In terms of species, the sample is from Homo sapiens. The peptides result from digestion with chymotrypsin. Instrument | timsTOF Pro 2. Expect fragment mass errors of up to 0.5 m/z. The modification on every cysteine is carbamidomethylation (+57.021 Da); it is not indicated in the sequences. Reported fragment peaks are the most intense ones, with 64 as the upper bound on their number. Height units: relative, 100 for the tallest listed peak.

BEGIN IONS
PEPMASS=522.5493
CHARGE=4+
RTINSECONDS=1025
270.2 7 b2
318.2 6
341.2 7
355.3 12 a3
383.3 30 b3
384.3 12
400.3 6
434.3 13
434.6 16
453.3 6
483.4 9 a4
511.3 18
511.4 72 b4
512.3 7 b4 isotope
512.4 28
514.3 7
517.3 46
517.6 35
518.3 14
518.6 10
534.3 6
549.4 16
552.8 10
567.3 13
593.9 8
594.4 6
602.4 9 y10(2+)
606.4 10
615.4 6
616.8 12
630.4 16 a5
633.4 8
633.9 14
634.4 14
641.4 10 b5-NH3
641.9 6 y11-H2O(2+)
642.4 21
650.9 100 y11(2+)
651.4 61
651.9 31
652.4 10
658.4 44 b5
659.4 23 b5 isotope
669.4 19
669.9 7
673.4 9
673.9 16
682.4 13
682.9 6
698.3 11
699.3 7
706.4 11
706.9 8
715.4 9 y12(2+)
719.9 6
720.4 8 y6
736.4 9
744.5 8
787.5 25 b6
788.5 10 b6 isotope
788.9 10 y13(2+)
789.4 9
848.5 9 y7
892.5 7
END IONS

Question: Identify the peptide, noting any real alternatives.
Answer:
1) RLIQFEPQKVKEKMKNA (99%)